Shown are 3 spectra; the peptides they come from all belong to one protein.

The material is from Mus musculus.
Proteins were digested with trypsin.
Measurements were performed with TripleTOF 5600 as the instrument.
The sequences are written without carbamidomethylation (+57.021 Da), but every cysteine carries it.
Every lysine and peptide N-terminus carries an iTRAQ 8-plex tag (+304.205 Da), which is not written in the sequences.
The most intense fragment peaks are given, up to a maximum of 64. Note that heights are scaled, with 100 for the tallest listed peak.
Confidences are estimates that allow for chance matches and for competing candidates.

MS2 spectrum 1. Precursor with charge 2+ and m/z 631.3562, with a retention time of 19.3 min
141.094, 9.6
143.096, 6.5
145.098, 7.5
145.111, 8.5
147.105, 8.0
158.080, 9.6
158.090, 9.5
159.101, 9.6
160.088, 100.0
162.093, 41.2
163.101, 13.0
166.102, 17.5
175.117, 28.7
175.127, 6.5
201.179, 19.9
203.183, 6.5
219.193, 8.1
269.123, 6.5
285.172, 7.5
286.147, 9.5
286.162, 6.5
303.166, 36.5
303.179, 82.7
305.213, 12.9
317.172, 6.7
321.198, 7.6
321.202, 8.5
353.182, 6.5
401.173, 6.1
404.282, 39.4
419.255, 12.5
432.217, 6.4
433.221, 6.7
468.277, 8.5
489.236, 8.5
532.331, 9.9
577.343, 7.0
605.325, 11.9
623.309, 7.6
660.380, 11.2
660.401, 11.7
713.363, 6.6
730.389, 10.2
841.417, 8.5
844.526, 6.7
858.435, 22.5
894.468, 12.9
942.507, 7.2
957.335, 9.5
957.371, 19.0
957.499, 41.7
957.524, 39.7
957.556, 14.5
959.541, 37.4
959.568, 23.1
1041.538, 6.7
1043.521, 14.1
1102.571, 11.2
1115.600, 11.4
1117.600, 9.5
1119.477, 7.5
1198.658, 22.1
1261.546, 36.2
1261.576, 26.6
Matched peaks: 303.179 -> y2+, 404.282 -> b1+, 959.541 -> b6+, 175.117 -> y1+, 858.435 -> y7+, 305.213 -> cleaved tag, 660.401 -> b3+, 730.389 -> y6+, 532.331 -> b2+, 158.090 -> y1-NH3+, 286.147 -> y2-NH3+, 489.236 -> y4+, 841.417 -> y7-NH3+, 942.507 -> b6-NH3+, 844.526 -> b5+, 713.363 -> y6-NH3+, 401.173 -> y3-NH3+
Proposed sequence: VQQLADQR (99%)

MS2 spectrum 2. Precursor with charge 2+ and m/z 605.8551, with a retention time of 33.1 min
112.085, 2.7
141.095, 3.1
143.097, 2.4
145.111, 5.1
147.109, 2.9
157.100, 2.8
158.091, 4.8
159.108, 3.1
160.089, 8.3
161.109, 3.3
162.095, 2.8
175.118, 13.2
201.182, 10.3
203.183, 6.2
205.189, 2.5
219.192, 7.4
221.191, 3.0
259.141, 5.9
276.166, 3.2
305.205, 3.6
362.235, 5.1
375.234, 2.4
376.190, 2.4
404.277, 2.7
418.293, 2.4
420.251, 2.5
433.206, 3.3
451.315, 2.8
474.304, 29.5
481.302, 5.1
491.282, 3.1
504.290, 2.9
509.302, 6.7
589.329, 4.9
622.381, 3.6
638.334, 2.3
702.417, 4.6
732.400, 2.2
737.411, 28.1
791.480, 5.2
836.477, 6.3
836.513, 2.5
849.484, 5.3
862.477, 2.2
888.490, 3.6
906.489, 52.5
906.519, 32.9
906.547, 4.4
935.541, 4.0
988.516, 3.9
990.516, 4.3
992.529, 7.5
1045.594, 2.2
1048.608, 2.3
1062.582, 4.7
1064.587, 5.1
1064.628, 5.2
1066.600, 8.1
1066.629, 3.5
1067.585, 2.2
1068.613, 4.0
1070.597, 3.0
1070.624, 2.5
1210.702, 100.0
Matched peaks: 1210.702 -> precursor+, 474.304 -> y4+, 737.411 -> b4+, 175.118 -> y1+, 509.302 -> b2+, 836.477 -> b5+, 259.141 -> y2-NH3+, 849.484 -> y7+, 362.235 -> b1+, 481.302 -> a2+, 589.329 -> y5+, 158.091 -> y1-NH3+, 702.417 -> y6+, 935.541 -> b6+, 622.381 -> b3+, 276.166 -> y2+, 491.282 -> b2-H2O+, 375.234 -> y3+
Proposed sequence: GFLDVVTR (99%)

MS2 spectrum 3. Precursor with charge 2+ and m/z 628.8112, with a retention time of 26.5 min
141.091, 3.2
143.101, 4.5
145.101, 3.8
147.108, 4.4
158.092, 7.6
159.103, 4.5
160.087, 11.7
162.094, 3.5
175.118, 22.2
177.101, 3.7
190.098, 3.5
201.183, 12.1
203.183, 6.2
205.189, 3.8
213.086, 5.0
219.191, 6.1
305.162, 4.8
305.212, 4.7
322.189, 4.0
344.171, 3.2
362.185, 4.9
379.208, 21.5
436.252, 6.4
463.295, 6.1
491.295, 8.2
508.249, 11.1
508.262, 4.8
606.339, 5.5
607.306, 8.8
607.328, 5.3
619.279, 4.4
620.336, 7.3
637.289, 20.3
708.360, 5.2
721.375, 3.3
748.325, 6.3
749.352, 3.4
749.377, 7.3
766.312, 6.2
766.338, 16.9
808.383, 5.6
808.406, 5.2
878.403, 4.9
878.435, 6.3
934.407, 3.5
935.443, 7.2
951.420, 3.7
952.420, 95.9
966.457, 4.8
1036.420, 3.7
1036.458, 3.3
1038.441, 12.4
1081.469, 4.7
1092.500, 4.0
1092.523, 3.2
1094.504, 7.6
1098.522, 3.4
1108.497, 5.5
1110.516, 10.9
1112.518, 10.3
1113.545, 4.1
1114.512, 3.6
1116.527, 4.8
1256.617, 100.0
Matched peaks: 1256.617 -> precursor+, 175.118 -> y1+, 379.208 -> y3+, 637.289 -> y5+, 766.338 -> y6+, 508.249 -> y4+, 491.295 -> b1+, 158.092 -> y1-NH3+, 620.336 -> b2+, 749.377 -> b3+, 935.443 -> b5+, 878.435 -> b4+, 748.325 -> y6-H2O+, 463.295 -> a1+, 362.185 -> y3-NH3+, 305.162 -> y2-NH3+, 305.212 -> cleaved tag, 619.279 -> y5-H2O+, 322.189 -> y2+, 721.375 -> a3+
Proposed sequence: WEEEGFR (99%)

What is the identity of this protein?
UDP-N-acetylhexosamine pyrophosphorylase-like protein 1 (Uap1l1, Q3TW96).

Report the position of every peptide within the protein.
WEEEGFR (93-99), VQQLADQR (149-156), GFLDVVTR (339-346).

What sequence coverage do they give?
That is 23 of 507 residues, so 5%.